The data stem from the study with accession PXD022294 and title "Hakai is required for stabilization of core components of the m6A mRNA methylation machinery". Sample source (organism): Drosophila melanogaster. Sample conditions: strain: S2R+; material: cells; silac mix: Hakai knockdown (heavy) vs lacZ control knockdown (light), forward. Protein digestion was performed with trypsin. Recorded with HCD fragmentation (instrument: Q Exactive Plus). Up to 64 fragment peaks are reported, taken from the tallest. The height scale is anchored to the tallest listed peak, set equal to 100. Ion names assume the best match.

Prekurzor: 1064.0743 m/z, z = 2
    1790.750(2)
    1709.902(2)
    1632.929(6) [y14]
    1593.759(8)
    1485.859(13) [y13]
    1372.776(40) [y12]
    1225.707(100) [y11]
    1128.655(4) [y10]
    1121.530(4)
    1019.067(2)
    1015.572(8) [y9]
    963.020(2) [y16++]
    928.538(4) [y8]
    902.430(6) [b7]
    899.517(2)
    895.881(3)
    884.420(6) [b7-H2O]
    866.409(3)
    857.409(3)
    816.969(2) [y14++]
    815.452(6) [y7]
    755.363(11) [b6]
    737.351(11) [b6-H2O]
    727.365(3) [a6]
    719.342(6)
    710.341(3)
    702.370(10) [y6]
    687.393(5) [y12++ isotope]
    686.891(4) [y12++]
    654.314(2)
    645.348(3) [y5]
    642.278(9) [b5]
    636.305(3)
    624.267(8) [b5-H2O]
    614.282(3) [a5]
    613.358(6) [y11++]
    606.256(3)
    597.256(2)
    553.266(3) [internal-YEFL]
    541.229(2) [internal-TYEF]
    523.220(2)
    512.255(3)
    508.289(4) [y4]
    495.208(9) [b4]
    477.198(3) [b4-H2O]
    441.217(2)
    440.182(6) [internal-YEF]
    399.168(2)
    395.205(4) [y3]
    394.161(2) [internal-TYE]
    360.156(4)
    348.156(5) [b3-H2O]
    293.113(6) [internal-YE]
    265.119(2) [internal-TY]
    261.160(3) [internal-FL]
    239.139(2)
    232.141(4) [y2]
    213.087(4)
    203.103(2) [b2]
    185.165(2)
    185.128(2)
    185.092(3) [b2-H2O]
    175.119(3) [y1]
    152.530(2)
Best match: TTYEFLFPISLIGHLYGR (near certain)
Theoretical neutral mass: 2126.1201 Da | Mass error: +6.6 ppm | Matched intensity: 81% | Bonds covered: 15 of 17 | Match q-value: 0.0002 | Species: Drosophila melanogaster | Residues whose order the peaks leave open: Y3-E4